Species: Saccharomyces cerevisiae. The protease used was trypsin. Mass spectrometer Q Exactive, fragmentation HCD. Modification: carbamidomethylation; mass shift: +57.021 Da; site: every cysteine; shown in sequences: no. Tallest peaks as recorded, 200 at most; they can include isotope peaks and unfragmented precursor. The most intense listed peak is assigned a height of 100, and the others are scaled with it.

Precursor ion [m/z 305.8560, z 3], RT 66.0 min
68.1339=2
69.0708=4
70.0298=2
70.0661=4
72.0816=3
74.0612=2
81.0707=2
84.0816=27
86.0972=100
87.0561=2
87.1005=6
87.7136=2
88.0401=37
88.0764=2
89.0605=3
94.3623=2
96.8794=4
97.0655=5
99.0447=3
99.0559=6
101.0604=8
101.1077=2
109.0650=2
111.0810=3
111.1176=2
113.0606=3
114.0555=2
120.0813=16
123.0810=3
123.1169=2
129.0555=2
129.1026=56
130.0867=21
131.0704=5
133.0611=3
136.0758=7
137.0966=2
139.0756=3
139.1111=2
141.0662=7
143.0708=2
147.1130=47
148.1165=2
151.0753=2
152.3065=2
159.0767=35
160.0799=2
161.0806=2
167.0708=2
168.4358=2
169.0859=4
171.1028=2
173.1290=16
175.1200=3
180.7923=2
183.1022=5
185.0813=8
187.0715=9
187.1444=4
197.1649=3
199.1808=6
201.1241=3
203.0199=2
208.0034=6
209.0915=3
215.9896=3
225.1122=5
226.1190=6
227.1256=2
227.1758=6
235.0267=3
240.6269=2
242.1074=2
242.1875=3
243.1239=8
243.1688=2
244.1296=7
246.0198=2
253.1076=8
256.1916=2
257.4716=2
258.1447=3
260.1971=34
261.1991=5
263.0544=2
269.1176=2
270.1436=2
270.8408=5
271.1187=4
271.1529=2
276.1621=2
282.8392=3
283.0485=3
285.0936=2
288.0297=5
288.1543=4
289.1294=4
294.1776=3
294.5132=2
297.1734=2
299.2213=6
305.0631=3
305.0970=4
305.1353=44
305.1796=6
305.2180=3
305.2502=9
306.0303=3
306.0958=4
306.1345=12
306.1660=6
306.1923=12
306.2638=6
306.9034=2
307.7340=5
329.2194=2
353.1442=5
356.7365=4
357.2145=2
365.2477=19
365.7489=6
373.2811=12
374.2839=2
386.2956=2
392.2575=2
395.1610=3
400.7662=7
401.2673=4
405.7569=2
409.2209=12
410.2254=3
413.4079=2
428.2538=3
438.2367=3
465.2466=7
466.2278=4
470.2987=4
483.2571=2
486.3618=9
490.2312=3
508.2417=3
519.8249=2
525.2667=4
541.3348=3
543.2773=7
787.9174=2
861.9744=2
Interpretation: DADKLIIK
Confidence: 99%
Modified residues: none
Chemical formula: C41H74N10O13
Theoretical neutral mass: 914.5437 Da
Precursor mass error: +2.7 ppm
Matched intensity: 52%
Cleavages seen: 7 of 7
From protein: Isoleucine--tRNA ligase, cytoplasmic (ILS1, P09436)
Residues: 373-380
Protein's organism: Saccharomyces cerevisiae
Observed mass: 914.546 Da
Explained peaks: 147.1130 y1 | 74.0612 y1(2+) | 260.1971 y2 | 373.2811 y3 | 187.1444 y3(2+) | 486.3618 y4 | 307.7340 y5(2+) | 365.2477 y6(2+) | 400.7662 y7(2+) | 187.0715 b2 | 543.2773 b5 | 129.1026 y1-18 | 130.0867 y1-17 | 242.1875 y2-18 | 243.1688 y2-17 | 299.2213 y5-17(2+) | 356.7365 y6-17(2+) | 525.2667 b5-18 | 88.0401 a1 | 159.0767 a2 | 199.1808 internal-LI-28 | 227.1758 internal-LI | 244.1296 internal-DK | 357.2145 internal-DKL | 428.2538 internal-ADKL | 470.2987 internal-DKLI | 84.0816 K-17 immonium | 86.0972 L/I immonium | 101.1077 K immonium | 87.1005 L/I immonium+i | 148.1165 y1+i | 160.0799 a2+i | 261.1991 y2+i | 365.7489 y6(2+)+i | 374.2839 y3+i | 401.2673 y7(2+)+i